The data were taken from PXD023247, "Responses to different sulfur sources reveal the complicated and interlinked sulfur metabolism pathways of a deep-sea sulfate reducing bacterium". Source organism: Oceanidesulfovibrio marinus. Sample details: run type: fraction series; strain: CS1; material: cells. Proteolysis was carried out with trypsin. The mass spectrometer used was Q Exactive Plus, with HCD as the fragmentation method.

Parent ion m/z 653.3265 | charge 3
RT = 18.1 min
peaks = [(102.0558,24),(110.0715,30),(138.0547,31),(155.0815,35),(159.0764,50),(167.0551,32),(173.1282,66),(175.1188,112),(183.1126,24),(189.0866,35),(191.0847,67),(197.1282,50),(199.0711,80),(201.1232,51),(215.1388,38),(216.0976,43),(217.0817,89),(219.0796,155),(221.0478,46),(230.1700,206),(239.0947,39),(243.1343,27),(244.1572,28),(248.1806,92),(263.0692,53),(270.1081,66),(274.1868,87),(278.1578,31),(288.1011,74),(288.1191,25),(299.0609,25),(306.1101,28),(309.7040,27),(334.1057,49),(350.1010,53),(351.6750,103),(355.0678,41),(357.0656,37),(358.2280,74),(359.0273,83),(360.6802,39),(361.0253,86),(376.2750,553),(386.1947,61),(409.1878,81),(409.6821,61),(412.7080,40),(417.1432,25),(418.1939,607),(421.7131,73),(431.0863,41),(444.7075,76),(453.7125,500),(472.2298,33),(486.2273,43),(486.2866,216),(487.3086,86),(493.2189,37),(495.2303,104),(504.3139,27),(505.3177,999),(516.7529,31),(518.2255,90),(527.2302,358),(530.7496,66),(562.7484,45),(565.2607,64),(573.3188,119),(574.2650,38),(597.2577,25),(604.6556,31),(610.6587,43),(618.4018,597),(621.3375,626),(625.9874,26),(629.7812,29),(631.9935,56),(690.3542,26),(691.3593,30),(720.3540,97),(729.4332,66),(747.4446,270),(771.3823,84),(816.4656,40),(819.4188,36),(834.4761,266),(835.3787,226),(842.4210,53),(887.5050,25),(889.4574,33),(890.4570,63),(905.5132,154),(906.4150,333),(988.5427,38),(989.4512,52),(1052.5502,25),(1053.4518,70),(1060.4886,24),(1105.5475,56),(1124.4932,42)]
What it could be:
1. (+229.16)-QQSM(+15.99)DAM(+15.99)ASEIEK(+229.16) (prob. 99%)
Modified residues: a TMT 6/10/11-plex tag on the N-terminus, oxidation on M4, oxidation on M7 and a TMT 6/10/11-plex tag on K13
Formula: C74[13C]8H138N18[15N]2O30S2
Calculated monoisotopic mass: 1956.9538 Da
Mass error: +2.0 ppm
Matched intensity: 55%
Bond coverage: 12 of 12
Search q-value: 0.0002
Protein: ATP synthase subunit b (atpF, A0A6P1ZK33)
Residues: 38-50
Order not shown by the fragments: none
Ion assignments: 102.0558 is E immonium; 159.0764 is int AS; 189.0866 is int SE-CO; 191.0847 is int AM(+15.99)-CO; 199.0711 is int SE-H2O; 215.1388 is int EI-CO; 216.0976 is int QS; 217.0817 is int SE; 219.0796 is int AM(+15.99); 230.1700 is intact tag; 243.1343 is int EI; 244.1572 is y2-H2O 2+; 263.0692 is int M(+15.99)D; 270.1081 is int ASE-H2O; 288.1011 is int M(+15.99)AS-H2O; 288.1191 is int ASE; 306.1101 is int M(+15.99)AS; 309.7040 is y3 2+; 334.1057 is int M(+15.99)DA; 350.1010 is int SM(+15.99)D; 358.2280 is b1; 376.2750 is y1; 486.2866 is b2; 487.3086 is y2-H2O; 505.3177 is y2; 573.3188 is b3; 618.4018 is y3; 631.9935 is precursor-CH4SO 3+; 720.3540 is b4; 729.4332 is y4-H2O; 747.4446 is y4; 771.3823 is b5-CH4SO; 816.4656 is y5-H2O; 834.4761 is y5; 835.3787 is b5; 842.4210 is b6-CH4SO; 887.5050 is y6-H2O; 905.5132 is y6; 906.4150 is b6; 989.4512 is b7-CH4SO; 1052.5502 is y7; 1053.4518 is b7; 1060.4886 is b8-CH4SO; 1124.4932 is b8